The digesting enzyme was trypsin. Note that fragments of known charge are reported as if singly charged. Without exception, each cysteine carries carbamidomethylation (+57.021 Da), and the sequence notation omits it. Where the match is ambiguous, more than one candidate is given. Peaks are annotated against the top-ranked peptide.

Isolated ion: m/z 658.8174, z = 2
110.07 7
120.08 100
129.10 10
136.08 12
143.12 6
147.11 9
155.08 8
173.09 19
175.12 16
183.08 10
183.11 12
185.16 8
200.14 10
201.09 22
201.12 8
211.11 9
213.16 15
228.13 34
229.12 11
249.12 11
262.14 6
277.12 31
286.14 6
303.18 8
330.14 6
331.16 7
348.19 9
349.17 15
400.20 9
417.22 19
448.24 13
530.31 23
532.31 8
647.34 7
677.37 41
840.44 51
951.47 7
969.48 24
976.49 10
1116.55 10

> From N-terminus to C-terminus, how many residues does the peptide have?
10 residues in total.

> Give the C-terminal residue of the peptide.
Arginine, i.e. R.

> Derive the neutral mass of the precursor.
Computed: 1315.620 Da. Method: (m/z − 1.00728) × 2.

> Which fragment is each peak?
175.12: y(1), 303.18: y(2), 417.22: y(3), 530.31: y(4), 677.37: y(5), 840.44: y(6), 969.48: y(7), 1116.55: y(8), 201.09: b(2), 400.20: y(3)-NH3, 951.47: y(7)-H2O, 183.08: b(2)-H2O, 173.09: a(2), 200.14: internal IN-CO, 228.13: internal IN, 249.12: internal FE-CO, 277.12: internal FE, 120.08: immonium F, 136.08: immonium Y

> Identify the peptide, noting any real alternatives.
- EAFEYFINQR (confident, 99%)

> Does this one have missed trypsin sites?
None were missed.